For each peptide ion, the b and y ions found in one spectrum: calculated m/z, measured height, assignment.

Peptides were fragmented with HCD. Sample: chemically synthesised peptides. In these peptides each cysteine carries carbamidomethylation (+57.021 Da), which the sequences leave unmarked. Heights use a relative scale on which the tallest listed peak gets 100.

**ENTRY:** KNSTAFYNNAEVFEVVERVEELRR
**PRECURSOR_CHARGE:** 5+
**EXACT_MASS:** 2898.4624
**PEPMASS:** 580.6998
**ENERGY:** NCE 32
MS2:
> 175.12  91 [y1]
> 222.66  24 [y3^2]
> 287.18  11 [y4^2]
> 330.18  5 [b3]
> 428.92  15 [y10^3]
> 431.22  6 [b4]
> 444.30  4 [y3]
> 471.93  22 [y11^3]
> 479.28  12 [y7^2]
> 502.26  65 [b5]
> 520.74  11 [b9^2]
> 520.95  88 [y12^3]
> 543.80  9 [y8^2]
> 553.98  89 [y13^3]
> 556.26  5 [b10^2]
> 593.34  30 [y9^2]
> 596.99  84 [y14^3]
> 620.67  51 [y15^3]
> 642.87  31 [y10^2]
> 649.33  100 [b6]
> 658.68  38 [y16^3]
> 696.70  29 [y17^3]
> 707.39  61 [y11^2]
> 780.93  94 [y12^2]
> 812.39  30 [b7]
> 830.46  42 [y13^2]
> 894.98  22 [y14^2]
> 926.44  11 [b8]
> 930.50  12 [y15^2]

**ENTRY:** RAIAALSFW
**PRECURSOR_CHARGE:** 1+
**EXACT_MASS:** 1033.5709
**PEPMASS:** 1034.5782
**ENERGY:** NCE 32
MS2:
> 205.10  34 [y1]
> 228.15  22 [b2]
> 341.23  31 [b3]
> 352.17  45 [y2]
> 412.27  44 [b4]
> 483.30  57 [b5]
> 596.39  42 [b6]
> 683.42  54 [b7]
> 830.49  100 [b8]

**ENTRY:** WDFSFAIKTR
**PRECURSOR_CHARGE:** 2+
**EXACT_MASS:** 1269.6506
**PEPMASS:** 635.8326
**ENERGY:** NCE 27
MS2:
> 175.12  53 [y1]
> 302.11  37 [b2]
> 485.28  100 [y8^2]
> 517.35  21 [y4]
> 542.79  20 [y9^2]
> 588.38  41 [y5]
> 735.45  42 [y6]
> 822.48  46 [y7]
> 969.55  45 [y8]
> 1084.58  46 [y9]

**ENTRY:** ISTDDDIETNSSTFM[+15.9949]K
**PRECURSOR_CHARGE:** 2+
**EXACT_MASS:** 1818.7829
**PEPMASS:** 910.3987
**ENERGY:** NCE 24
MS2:
> 147.11  9 [y1]
> 201.12  16 [b2]
> 294.15  16 [y2]
> 302.17  2 [b3]
> 417.20  10 [b4]
> 441.22  17 [y3]
> 532.22  16 [b5]
> 542.26  16 [y4]
> 587.28  1 [y10^2]
> 629.30  15 [y5]
> 644.79  1 [y11^2]
> 647.25  38 [b6]
> 702.30  1 [y12^2]
> 716.33  25 [y6]
> 759.82  2 [y13^2]
> 760.34  17 [b7]
> 810.34  24 [y14^2]
> 830.37  31 [y7]
> 853.86  17 [y15^2]
> 889.38  11 [b8]
> 931.42  64 [y8]
> 990.43  4 [b9]
> 1060.46  100 [y9]
> 1104.47  3 [b10]
> 1173.55  25 [y10]
> 1191.50  3 [b11]
> 1278.53  1 [b12]
> 1288.57  17 [y11]
> 1379.58  1 [b13]
> 1403.60  15 [y12]
> 1518.63  12 [y13]
> 1526.65  1 [b14]
> 1619.67  9 [y14]
> 1673.68  1 [b15]
> 1706.71  5 [y15]

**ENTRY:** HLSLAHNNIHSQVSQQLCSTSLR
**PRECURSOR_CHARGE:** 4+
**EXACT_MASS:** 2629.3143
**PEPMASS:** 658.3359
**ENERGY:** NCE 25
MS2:
> 251.15  3 [b2]
> 362.18  9 [y6^2]
> 418.72  4 [y7^2]
> 451.57  9 [b12^3]
> 476.28  3 [y4]
> 482.75  4 [y8^2]
> 484.59  11 [b13^3]
> 513.60  4 [b14^3]
> 546.78  4 [y9^2]
> 556.29  24 [b15^3]
> 563.31  29 [y5]
> 569.30  4 [b10^2]
> 598.97  85 [b16^3]
> 619.98  10 [y16^3]
> 636.67  26 [b17^3]
> 657.99  100 [y17^3]
> 676.84  4 [b12^2]
> 723.35  69 [y6]
> 726.38  24 [b13^2]
> 769.89  19 [b14^2]
> 831.76  3 [y22^3]
> 833.92  30 [b15^2]
> 836.43  30 [y7]
> 897.95  60 [b16^2]
> 954.50  25 [b17^2]
> 964.49  17 [y8]

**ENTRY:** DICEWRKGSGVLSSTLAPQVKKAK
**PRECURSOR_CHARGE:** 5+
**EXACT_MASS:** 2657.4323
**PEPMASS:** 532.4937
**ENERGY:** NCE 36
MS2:
> 147.11  43 [y1]
> 218.15  10 [y2]
> 229.12  40 [b2]
> 346.24  8 [y3]
> 361.90  2 [y10^3]
> 389.15  11 [b3]
> 399.76  100 [y7^2]
> 435.28  49 [y8^2]
> 474.34  8 [y4]
> 491.82  29 [y9^2]
> 518.19  5 [b4]
> 542.35  24 [y10^2]
> 573.41  10 [y5]
> 585.86  20 [y11^2]
> 629.38  17 [y12^2]
> 644.81  16 [b11^2]
> 701.35  5 [b12^2]
> 701.47  9 [y6]
> 798.52  41 [y7]
> 869.56  10 [y8]

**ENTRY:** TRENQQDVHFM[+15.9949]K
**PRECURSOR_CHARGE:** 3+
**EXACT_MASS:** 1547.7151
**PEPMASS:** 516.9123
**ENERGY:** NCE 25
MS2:
> 147.11  17 [y1]
> 251.12  5 [b4^2]
> 258.16  7 [b2]
> 289.64  34 [y4^2]
> 294.15  13 [y2]
> 315.15  46 [b5^2]
> 339.18  100 [y5^2]
> 379.18  20 [b6^2]
> 387.20  5 [b3]
> 396.69  8 [y6^2]
> 436.70  39 [b7^2]
> 441.22  36 [y3]
> 460.72  7 [y7^2]
> 486.23  7 [b8^2]
> 501.24  27 [b4]
> 524.75  5 [y8^2]
> 554.76  51 [b9^2]
> 578.28  58 [y4]
> 581.77  3 [y9^2]
> 628.29  23 [b10^2]
> 629.30  38 [b5]
> 646.29  3 [y10^2]
> 677.34  25 [y5]
> 701.81  41 [b11^2]
> 724.34  1 [y11^2]
> 757.36  7 [b6]
> 792.37  41 [y6]
> 872.39  63 [b7]
> 920.43  10 [y7]
> 971.45  16 [b8]

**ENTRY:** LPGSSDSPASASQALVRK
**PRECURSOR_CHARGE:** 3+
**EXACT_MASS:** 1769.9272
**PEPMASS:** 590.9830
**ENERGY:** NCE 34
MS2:
> 147.11  18 [y1]
> 211.14  17 [b2]
> 268.17  5 [b3]
> 293.71  2 [y5^2]
> 303.21  23 [y2]
> 355.20  4 [b4]
> 357.73  5 [y6^2]
> 401.25  22 [y7^2]
> 402.28  26 [y3]
> 436.77  11 [y8^2]
> 480.29  14 [y9^2]
> 515.37  53 [y4]
> 557.26  8 [b6]
> 564.33  54 [y11^2]
> 586.40  100 [y5]
> 607.85  40 [y12^2]
> 644.29  37 [b7]
> 665.36  17 [y13^2]
> 708.88  19 [y14^2]
> 714.46  47 [y6]
> 752.39  25 [y15^2]
> 780.90  80 [y16^2]
> 801.49  77 [y7]
> 812.38  24 [b9]
> 829.43  35 [y17^2]
> 872.53  28 [y8]
> 899.41  9 [b10]
> 959.56  40 [y9]
> 970.45  7 [b11]
> 1030.60  12 [y10]
> 1127.65  33 [y11]
> 1214.69  6 [y12]
> 1329.71  3 [y13]
> 1369.66  2 [b15]

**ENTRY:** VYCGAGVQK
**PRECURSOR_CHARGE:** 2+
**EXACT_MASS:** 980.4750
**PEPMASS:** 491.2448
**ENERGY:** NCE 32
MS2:
> 147.11  5 [y1]
> 263.14  18 [b2]
> 275.17  15 [y2]
> 280.16  1 [y6^2]
> 360.18  12 [y7^2]
> 374.24  4 [y3]
> 423.17  4 [b3]
> 431.26  12 [y4]
> 441.71  9 [y8^2]
> 502.30  8 [y5]
> 551.23  1 [b5]
> 559.32  52 [y6]
> 608.25  3 [b6]
> 707.32  1 [b7]
> 719.35  100 [y7]
> 882.41  24 [y8]

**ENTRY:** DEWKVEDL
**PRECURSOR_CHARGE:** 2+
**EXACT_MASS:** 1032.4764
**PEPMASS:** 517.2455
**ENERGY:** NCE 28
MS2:
> 132.10  41 [y1]
> 245.08  50 [b2]
> 247.13  33 [y2]
> 376.17  2 [y3]
> 394.18  1 [b6^2]
> 395.21  3 [y6^2]
> 431.16  9 [b3]
> 451.70  3 [b7^2]
> 475.24  3 [y4]
> 559.25  5 [b4]
> 603.33  36 [y5]
> 658.32  38 [b5]
> 787.36  20 [b6]
> 789.41  100 [y6]
> 902.39  37 [b7]